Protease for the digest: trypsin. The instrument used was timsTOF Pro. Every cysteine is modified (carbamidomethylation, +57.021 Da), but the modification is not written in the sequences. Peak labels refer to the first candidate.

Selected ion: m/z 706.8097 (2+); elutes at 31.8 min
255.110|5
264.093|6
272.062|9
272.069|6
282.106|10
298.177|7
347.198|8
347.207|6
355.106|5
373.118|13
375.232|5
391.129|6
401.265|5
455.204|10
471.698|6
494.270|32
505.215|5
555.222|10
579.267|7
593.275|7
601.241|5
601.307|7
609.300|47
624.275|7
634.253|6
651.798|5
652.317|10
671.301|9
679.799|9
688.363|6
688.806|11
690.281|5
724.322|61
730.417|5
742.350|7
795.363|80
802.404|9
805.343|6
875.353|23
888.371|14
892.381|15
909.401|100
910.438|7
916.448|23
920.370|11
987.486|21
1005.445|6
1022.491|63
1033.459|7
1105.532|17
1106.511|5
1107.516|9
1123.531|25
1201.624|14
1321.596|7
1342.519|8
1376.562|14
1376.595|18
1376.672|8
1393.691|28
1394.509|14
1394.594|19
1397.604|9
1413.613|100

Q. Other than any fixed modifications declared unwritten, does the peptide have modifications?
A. No, none to report.

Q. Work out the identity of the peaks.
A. b2-H2O = 272.069, b3-H2O = 373.118, b3 = 391.129, y8++ = 455.204, y4 = 494.270, y5 = 609.300, y6 = 724.322, y7 = 795.363, y8-NH3 = 892.381, y8 = 909.401, y9 = 1022.491, y10-H2O = 1105.532, y10-NH3 = 1106.511, y10 = 1123.531

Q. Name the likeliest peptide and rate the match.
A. {"ECTLNADDGYVR": "secure, 99%"}

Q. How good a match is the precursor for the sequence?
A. Using the theoretical m/z of 706.8092, one obtains an error of +0.7 ppm.

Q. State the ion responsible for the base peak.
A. It is y8 at m/z 909.401: the last 8 residues (NADDGYVR), charge 1+.

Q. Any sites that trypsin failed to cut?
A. No.